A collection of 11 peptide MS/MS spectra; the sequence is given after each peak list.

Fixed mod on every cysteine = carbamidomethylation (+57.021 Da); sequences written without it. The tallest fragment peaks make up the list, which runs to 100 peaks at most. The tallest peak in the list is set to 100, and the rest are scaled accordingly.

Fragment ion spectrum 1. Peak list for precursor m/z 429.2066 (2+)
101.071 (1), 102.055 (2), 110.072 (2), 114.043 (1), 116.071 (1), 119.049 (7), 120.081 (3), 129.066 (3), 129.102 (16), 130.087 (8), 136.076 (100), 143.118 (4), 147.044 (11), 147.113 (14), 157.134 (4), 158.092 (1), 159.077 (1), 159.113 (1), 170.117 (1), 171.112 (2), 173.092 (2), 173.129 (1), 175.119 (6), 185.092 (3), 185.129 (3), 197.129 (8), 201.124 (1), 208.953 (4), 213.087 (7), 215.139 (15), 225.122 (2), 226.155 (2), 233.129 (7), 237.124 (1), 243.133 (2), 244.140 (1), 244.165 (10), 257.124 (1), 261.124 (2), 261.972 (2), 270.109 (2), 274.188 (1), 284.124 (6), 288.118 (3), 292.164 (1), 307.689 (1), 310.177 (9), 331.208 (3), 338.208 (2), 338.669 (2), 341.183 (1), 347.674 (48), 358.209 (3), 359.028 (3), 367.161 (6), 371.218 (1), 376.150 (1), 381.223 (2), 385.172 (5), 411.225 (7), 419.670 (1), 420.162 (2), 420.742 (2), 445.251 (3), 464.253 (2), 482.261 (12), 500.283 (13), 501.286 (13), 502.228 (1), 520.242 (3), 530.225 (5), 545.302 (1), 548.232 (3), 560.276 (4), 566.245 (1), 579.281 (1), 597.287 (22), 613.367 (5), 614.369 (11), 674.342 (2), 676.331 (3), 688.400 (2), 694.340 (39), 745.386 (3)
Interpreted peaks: 147.113 is y1 | 310.177 is y2 | 411.225 is y3 | 482.261 is y4 | 597.287 is y5 | 694.340 is y6 | 347.674 is y6++ | 261.124 is b2 | 376.150 is b3 | 548.232 is b5 | 129.102 is y1-H2O | 130.087 is y1-NH3 | 292.164 is y2-H2O | 464.253 is y4-H2O | 579.281 is y5-H2O | 676.331 is y6-H2O | 338.669 is y6-H2O++ | 530.225 is b5-H2O | 233.129 is a2 | 520.242 is a5 | 173.092 is int(AT) | 185.092 is int(PD-CO) | 213.087 is int(PD) | 270.109 is int(DAT-H2O) | 284.124 is int(PDA) | 288.118 is int(DAT) | 385.172 is int(PDAT) | 136.076 is immonium Y
Peptide candidates:
* YPDATYK | 99%
Mods: none
Bond coverage: 6 of 6
Taxon: Burkholderia thailandensis
Observed mass: 856.399 Da

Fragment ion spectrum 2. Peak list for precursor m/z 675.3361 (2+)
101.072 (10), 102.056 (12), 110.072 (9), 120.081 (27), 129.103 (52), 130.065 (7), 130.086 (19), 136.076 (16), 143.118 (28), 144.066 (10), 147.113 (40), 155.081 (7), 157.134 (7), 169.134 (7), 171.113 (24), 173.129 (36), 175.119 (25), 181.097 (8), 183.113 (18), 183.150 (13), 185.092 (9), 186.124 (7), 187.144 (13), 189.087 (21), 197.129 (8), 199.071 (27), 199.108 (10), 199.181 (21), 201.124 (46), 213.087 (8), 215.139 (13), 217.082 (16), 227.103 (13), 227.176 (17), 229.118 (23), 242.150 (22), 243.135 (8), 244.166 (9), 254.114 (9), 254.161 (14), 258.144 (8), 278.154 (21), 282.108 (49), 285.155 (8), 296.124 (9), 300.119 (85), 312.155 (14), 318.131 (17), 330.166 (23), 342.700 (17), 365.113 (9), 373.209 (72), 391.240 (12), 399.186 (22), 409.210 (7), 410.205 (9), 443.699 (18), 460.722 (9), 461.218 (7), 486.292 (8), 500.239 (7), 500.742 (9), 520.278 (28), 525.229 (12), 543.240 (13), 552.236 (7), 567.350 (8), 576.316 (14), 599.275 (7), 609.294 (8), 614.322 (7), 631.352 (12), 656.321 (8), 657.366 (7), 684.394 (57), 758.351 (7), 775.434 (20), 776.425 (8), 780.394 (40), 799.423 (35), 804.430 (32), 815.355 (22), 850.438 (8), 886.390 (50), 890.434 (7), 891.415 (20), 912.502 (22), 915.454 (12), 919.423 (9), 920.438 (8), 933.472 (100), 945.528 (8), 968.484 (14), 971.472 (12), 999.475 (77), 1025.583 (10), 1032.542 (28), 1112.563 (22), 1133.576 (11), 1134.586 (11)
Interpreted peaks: 147.113 is y1 | 278.154 is y2 | 391.240 is y3 | 576.316 is y5 | 804.430 is y7 | 933.472 is y8 | 1032.542 is y9 | 217.082 is b2 | 318.131 is b3 | 129.103 is y1-H2O | 130.086 is y1-NH3 | 915.454 is y8-H2O | 199.071 is b2-H2O | 300.119 is b3-H2O | 399.186 is b4-H2O | 189.087 is a2 | 285.155 is int(VNA) | 312.155 is int(TVE-H2O) | 330.166 is int(TVE) | 102.056 is immonium E
Peptide candidates:
* DTTVEEVNAIMK | 99%
Mods: none
Bond coverage: 8 of 11
Taxon: Burkholderia thailandensis
Observed mass: 1348.658 Da

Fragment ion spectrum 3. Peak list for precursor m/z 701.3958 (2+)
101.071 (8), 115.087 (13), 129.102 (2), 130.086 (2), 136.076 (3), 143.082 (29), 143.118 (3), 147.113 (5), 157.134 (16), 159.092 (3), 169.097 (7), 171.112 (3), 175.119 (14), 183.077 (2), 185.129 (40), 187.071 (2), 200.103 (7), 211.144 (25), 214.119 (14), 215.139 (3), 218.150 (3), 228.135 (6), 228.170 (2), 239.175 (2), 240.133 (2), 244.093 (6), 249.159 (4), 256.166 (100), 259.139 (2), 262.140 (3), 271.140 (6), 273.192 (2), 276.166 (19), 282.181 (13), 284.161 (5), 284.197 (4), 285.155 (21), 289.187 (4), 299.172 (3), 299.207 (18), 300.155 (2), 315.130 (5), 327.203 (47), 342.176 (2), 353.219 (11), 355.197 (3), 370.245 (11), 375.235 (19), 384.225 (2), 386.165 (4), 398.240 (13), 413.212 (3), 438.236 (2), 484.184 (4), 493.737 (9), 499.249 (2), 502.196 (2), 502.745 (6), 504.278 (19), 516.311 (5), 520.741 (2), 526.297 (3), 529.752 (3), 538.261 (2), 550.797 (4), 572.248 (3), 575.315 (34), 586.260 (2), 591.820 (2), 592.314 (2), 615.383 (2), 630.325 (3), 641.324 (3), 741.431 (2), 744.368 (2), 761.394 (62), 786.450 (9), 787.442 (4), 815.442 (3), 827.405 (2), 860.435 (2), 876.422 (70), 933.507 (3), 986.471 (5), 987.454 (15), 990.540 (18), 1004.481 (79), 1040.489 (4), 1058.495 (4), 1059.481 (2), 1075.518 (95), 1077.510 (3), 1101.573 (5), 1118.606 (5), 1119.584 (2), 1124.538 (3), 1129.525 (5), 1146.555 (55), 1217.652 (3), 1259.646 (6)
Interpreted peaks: 147.113 is y1 | 218.150 is y2 | 289.187 is y3 | 516.311 is y6 | 615.383 is y7 | 786.450 is y9 | 933.507 is y10 | 990.540 is y11 | 1118.606 is y12 | 1217.652 is y13 | 185.129 is b2 | 284.197 is b3 | 129.102 is y1-H2O | 130.086 is y1-NH3 | 1101.573 is y12-NH3 | 157.134 is a2 | 101.071 is immonium Q
Peptide candidates:
* IAVQGFGNVGGIAAK | 90%
Mods: none
Bond coverage: 10 of 14
Taxon: Burkholderia thailandensis
Observed mass: 1400.777 Da

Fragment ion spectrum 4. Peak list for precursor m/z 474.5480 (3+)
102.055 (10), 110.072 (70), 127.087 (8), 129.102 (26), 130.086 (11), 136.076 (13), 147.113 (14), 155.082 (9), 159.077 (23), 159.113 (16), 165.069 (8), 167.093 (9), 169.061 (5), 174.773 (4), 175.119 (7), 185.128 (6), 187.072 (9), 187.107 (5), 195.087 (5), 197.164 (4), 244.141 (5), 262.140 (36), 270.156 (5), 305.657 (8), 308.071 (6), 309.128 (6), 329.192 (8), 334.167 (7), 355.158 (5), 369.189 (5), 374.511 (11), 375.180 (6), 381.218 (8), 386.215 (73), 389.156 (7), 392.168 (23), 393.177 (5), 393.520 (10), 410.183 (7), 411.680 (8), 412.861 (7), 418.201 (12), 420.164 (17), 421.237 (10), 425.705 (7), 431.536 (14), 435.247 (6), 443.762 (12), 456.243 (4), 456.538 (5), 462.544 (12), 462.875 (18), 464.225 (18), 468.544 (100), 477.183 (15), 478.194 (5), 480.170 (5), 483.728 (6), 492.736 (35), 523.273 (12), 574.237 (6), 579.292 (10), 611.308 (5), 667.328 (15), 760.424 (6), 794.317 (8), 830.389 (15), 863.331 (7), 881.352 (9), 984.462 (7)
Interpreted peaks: 175.119 is y1 | 329.192 is y3 | 386.215 is y4 | 523.273 is y5 | 262.140 is y5++ | 305.657 is y6++ | 667.328 is y7 | 334.167 is y7++ | 830.389 is y8 | 464.225 is y9++ | 984.462 is y10 | 492.736 is y10++ | 393.520 is y12+++ | 431.536 is y14+++ | 187.072 is b2 | 369.189 is y4-NH3 | 483.728 is y10-H2O++ | 169.061 is b2-H2O | 420.164 is b5-H2O | 477.183 is b6-H2O | 574.237 is b7-H2O | 794.317 is b9-H2O | 881.352 is b10-H2O | 102.055 is a1 | 159.077 is a2 | 468.544 is parent-H2O+++ | 127.087 is int(GP-CO) | 155.082 is int(GP) | 167.093 is int(GH-CO) | 195.087 is int(GH) | 309.128 is int(GGGH) | 110.072 is immonium H | 136.076 is immonium Y
Peptide candidates:
* EGGGHGPYGSHGGPR | 99%
Mods: none
Bond coverage: 12 of 14
Taxon: Burkholderia thailandensis
Observed mass: 1420.622 Da

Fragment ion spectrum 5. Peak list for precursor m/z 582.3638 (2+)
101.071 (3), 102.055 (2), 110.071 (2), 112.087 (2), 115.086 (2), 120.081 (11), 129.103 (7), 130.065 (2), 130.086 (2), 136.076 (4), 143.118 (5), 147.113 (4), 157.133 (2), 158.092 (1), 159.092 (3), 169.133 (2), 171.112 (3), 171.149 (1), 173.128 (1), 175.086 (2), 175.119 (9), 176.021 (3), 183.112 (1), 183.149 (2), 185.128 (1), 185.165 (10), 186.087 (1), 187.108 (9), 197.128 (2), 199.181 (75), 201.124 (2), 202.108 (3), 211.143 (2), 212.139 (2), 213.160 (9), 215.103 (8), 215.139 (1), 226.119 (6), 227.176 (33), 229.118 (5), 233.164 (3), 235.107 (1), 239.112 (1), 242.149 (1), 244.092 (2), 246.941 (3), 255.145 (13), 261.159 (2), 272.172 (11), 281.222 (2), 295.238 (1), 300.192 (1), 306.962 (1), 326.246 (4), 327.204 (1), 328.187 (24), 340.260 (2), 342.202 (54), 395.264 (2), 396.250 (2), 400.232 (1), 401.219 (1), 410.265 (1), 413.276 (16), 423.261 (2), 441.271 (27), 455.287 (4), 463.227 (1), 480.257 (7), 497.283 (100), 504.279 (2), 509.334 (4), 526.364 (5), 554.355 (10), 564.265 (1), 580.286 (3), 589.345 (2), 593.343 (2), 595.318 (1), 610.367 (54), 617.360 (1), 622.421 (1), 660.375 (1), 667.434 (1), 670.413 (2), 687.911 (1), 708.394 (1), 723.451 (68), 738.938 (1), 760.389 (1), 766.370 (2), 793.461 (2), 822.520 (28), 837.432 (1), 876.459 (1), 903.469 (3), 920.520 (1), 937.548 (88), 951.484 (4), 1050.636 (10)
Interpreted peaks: 175.119 is y1 | 272.172 is y2 | 400.232 is y3 | 497.283 is y4 | 610.367 is y5 | 723.451 is y6 | 822.520 is y7 | 937.548 is y8 | 1050.636 is y9 | 227.176 is b2 | 342.202 is b3 | 441.271 is b4 | 554.355 is b5 | 667.434 is b6 | 158.092 is y1-NH3 | 255.145 is y2-NH3 | 480.257 is y4-NH3 | 593.343 is y5-NH3 | 920.520 is y8-NH3 | 423.261 is b4-H2O | 199.181 is a2 | 413.276 is a4 | 526.364 is a5 | 183.149 is int(LP-CO) | 185.165 is int(VL-CO) | 187.108 is int(DV-CO) | 201.124 is int(LD-CO) | 211.143 is int(LP) | 213.160 is int(VL) | 215.103 is int(DV) | 226.119 is int(PQ) | 229.118 is int(LD) | 326.246 is int(VLL) | 328.187 is int(LDV) | 101.071 is immonium Q | 112.087 is immonium R-NH3
Peptide candidates:
* ILDVLLPQPR | 99%
Mods: none
Bond coverage: 9 of 9
Taxon: Burkholderia thailandensis
Observed mass: 1162.713 Da

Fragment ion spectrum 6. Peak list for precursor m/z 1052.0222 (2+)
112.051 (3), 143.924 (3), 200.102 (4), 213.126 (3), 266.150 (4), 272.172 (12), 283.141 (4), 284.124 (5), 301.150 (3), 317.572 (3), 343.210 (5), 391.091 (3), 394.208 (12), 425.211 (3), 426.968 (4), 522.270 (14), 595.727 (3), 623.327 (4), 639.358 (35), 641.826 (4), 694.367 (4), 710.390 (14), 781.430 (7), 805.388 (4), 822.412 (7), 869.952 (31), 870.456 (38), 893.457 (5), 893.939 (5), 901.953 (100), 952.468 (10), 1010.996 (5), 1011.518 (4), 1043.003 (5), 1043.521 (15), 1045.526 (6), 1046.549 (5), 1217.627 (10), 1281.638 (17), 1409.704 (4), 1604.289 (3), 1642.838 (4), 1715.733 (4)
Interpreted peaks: 272.172 is y2 | 343.210 is y3 | 639.358 is y6 | 710.390 is y7 | 781.430 is y8 | 1281.638 is y12 | 1409.704 is y13 | 901.953 is y17++ | 952.468 is y18++ | 200.102 is b2 | 301.150 is b3 | 822.412 is b8 | 869.952 is y17-CH4SO++ | 283.141 is b3-H2O | 284.124 is b3-NH3 | 805.388 is b8-NH3 | 1043.003 is parent-H2O++ | 1043.521 is parent-NH3++ | 266.150 is int(PPA) | 394.208 is int(PPAQ) | 522.270 is int(PPAQQ) | 870.456 is y17-CH4SO++ iso1
Peptide candidates:
* QATPPAQQPM[Oxidation]QQAAPAQAPR | 90%
Mods: oxidation on M10
Bond coverage: 9 of 19
Taxon: Burkholderia thailandensis
Observed mass: 2102.030 Da

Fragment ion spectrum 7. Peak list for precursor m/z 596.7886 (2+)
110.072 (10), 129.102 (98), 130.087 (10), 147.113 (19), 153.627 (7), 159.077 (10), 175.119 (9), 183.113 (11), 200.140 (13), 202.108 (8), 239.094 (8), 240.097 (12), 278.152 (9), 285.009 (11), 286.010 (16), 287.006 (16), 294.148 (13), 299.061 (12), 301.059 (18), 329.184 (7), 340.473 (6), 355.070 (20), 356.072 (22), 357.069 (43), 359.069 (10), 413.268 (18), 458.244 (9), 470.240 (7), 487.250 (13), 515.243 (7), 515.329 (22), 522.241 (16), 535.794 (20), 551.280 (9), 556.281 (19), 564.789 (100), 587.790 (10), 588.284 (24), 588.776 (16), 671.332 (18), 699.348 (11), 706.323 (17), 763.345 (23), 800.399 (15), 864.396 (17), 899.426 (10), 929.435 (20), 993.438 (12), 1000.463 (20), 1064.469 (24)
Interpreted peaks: 147.113 is y1 | 294.148 is y2 | 522.241 is y4 | 706.323 is y6 | 763.345 is y7 | 864.396 is y8 | 993.438 is y9 | 1064.469 is y10 | 200.140 is b2 | 329.184 is b3 | 487.250 is b5 | 671.332 is b7 | 899.426 is b9 | 129.102 is y1-H2O | 130.087 is y1-NH3 | 458.244 is y4-CH4SO | 699.348 is y7-CH4SO | 800.399 is y8-CH4SO | 929.435 is y9-CH4SO | 183.113 is b2-NH3 | 564.789 is parent-CH4SO++ | 587.790 is parent-H2O++ | 588.284 is parent-NH3++
Peptide candidates:
* KAETGPSPMM[Oxidation]K | 85%
* KAETGPSPM[Oxidation]MK | 15%
Mods: oxidation on M10
Bond coverage: 8 of 10
Taxon: Burkholderia thailandensis
Observed mass: 1191.563 Da

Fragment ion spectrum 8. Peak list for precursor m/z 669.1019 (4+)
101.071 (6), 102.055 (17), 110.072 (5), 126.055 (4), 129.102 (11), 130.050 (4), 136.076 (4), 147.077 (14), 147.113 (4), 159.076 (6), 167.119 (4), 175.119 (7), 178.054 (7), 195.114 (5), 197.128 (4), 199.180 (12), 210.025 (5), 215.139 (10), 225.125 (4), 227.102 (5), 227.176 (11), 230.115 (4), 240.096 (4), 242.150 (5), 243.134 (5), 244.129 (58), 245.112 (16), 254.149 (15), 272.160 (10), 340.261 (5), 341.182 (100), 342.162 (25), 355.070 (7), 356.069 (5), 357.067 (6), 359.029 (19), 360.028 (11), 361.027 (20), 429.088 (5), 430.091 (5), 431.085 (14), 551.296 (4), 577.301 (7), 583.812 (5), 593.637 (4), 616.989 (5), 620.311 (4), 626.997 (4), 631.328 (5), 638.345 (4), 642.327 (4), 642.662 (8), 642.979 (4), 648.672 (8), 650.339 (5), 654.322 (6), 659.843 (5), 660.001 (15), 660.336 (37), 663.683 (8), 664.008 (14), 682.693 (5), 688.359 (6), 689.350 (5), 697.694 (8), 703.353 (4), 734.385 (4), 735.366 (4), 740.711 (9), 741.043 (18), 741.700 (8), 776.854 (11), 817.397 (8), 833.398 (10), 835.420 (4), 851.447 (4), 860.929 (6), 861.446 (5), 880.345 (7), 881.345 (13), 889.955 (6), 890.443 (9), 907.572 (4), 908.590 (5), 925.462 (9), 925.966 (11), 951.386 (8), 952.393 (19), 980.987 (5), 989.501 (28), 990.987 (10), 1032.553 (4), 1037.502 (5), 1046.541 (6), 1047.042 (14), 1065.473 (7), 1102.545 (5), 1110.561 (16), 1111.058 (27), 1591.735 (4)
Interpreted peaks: 147.077 is y1 | 244.129 is y2 | 341.182 is y3 | 242.150 is b2 | 551.296 is b5 | 688.359 is b6 | 817.397 is b7 | 925.462 is b16++ | 989.501 is b17++ | 660.001 is b17+++ | 697.694 is b18+++ | 1110.561 is b19++ | 740.711 is b19+++ | 130.050 is y1-NH3 | 227.102 is y2-NH3 | 225.125 is b2-NH3 | 980.987 is b17-NH3++ | 101.071 is immonium Q | 102.055 is immonium E | 110.072 is immonium H | 741.043 is b19+++ iso1 | 925.966 is b16++ iso1 | 1111.058 is b19++ iso1
Peptide candidates:
* LQTHAHEPIKHQQTAEQIELPPQ | 99%
Mods: none
Bond coverage: 11 of 22
Taxon: Burkholderia thailandensis
Observed mass: 2672.378 Da

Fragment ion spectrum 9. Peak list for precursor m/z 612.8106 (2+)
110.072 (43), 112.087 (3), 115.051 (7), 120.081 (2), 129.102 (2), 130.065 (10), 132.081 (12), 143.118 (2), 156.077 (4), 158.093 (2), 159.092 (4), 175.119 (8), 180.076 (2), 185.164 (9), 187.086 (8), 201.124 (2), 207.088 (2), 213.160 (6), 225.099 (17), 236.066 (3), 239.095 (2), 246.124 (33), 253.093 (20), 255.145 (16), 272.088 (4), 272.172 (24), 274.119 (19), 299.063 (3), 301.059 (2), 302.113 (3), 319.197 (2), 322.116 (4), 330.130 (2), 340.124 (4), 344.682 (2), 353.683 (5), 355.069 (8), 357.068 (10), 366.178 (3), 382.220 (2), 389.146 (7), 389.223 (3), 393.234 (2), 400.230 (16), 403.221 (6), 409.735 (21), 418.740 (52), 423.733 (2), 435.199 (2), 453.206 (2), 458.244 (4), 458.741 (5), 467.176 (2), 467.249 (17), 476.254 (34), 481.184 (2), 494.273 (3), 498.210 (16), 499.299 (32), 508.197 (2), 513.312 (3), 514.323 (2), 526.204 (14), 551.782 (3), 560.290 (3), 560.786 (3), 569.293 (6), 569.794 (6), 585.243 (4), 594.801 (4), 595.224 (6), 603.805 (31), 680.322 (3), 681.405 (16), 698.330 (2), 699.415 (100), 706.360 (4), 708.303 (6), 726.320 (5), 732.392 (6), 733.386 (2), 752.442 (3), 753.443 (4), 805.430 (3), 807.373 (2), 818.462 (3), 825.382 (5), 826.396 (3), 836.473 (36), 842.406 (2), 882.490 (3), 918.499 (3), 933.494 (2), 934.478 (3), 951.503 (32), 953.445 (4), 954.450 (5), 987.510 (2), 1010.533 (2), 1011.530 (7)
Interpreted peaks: 175.119 is y1 | 272.172 is y2 | 400.230 is y3 | 499.299 is y4 | 699.415 is y6 | 836.473 is y7 | 418.740 is y7++ | 951.503 is y8 | 476.254 is y8++ | 569.293 is y9++ | 274.119 is b2 | 389.146 is b3 | 526.204 is b4 | 726.320 is b6 | 825.382 is b7 | 953.445 is b8 | 158.093 is y1-NH3 | 255.145 is y2-NH3 | 382.220 is y3-H2O | 681.405 is y6-H2O | 818.462 is y7-H2O | 409.735 is y7-H2O++ | 933.494 is y8-H2O | 934.478 is y8-NH3 | 467.249 is y8-H2O++ | 560.290 is y9-H2O++ | 560.786 is y9-NH3++ | 508.197 is b4-H2O | 595.224 is b5-H2O | 708.303 is b6-H2O | 807.373 is b7-H2O | 246.124 is a2 | 498.210 is a4 | 698.330 is a6 | 603.805 is parent-H2O++ | 185.164 is int(IV-CO) | 201.124 is int(SI) | 207.088 is int(HS-H2O) | 213.160 is int(IV) | 225.099 is int(HS) | 253.093 is int(DH) | 302.113 is int(WD) | 322.116 is int(DHS-H2O) | 340.124 is int(DHS) | 453.206 is int(DHSI) | 110.072 is immonium H | 112.087 is immonium R-NH3 | 159.092 is immonium W | 569.794 is y9++ iso1 | 954.450 is b8 iso1
Peptide candidates:
* SWDHSIVQPR | 99%
Mods: none
Bond coverage: 8 of 9
Taxon: Burkholderia thailandensis
Observed mass: 1223.607 Da

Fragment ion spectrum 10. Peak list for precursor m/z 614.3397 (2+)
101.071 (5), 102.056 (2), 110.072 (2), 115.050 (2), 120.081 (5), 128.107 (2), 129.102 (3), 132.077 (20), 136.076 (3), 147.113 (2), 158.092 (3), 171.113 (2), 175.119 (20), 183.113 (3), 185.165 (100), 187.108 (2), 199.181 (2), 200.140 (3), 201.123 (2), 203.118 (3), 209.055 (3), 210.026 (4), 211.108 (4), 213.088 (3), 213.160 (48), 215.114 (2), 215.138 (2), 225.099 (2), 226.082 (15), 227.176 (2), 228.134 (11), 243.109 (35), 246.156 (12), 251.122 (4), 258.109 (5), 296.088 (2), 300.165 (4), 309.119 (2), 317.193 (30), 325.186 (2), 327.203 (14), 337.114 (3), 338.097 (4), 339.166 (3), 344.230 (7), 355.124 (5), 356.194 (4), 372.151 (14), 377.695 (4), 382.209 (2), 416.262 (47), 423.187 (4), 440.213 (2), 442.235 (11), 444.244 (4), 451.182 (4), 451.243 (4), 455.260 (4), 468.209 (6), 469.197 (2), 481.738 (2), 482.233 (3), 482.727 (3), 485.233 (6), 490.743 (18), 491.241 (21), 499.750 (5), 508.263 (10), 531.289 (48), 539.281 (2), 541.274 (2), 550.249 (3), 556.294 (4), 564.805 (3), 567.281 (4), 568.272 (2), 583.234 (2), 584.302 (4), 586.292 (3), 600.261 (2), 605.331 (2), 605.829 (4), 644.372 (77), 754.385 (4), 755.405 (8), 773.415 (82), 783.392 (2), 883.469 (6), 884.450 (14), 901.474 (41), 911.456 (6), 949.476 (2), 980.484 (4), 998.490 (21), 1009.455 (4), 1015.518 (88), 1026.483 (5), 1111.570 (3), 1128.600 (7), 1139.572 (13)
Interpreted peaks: 175.119 is y1 | 246.156 is y2 | 317.193 is y3 | 416.262 is y4 | 531.289 is y5 | 644.372 is y6 | 773.415 is y7 | 901.474 is y8 | 451.243 is y8++ | 1015.518 is y9 | 508.263 is y9++ | 1128.600 is y10 | 564.805 is y10++ | 213.160 is b2 | 327.203 is b3 | 455.260 is b4 | 584.302 is b5 | 158.092 is y1-NH3 | 300.165 is y3-NH3 | 755.405 is y7-H2O | 883.469 is y8-H2O | 884.450 is y8-NH3 | 442.235 is y8-H2O++ | 998.490 is y9-NH3 | 499.750 is y9-NH3++ | 1111.570 is y10-NH3 | 556.294 is y10-NH3++ | 567.281 is b5-NH3 | 185.165 is a2 | 605.331 is parent-H2O++ | 605.829 is parent-NH3++ | 171.113 is int(VA) | 200.140 is int(LN-CO) | 215.114 is int(NQ-CO) | 228.134 is int(LN) | 243.109 is int(NQ) | 258.109 is int(QE) | 356.194 is int(LNQ) | 372.151 is int(NQE) | 485.233 is int(LNQE) | 101.071 is immonium Q | 102.056 is immonium E
Peptide candidates:
* VLNQELDVAAR | 99%
Mods: none
Bond coverage: 10 of 10
Taxon: Burkholderia thailandensis
Observed mass: 1226.665 Da

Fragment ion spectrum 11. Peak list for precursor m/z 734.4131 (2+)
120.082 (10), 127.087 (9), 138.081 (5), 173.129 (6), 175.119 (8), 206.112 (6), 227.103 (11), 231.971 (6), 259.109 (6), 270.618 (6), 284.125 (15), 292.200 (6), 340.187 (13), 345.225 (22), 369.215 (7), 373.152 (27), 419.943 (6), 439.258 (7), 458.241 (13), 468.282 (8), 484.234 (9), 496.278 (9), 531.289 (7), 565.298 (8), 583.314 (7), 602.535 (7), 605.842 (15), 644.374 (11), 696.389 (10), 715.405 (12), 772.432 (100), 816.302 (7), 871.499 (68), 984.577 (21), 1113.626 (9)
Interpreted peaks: 175.119 is y1 | 345.225 is y3 | 531.289 is y5 | 644.374 is y6 | 715.405 is y7 | 772.432 is y8 | 871.499 is y9 | 984.577 is y10 | 1113.626 is y11 | 605.842 is y12++ | 484.234 is b5 | 696.389 is b7 | 173.129 is a2 | 227.103 is int(PE) | 284.125 is int(GPE) | 340.187 is int(PEL) | 439.258 is int(PELV) | 496.278 is int(PELVG)
Peptide candidates:
* LSGPELVGALADGLR | 99%
Mods: none
Bond coverage: 10 of 14
Taxon: Burkholderia thailandensis
Observed mass: 1466.812 Da

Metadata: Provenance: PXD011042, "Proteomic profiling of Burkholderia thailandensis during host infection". Species listed for the study: Homo sapiens and Burkholderia thailandensis. Click reaction with biotin-alkyne and streptavidin enrichment; short SDS-PAGE lane cut into 10 bands, in-gel trypsin digestion; nanoLC C18 coupled to Q Exactive, data-dependent top-15, label-free spectral counting. Proteins were digested with trypsin. The instrument was Q Exactive.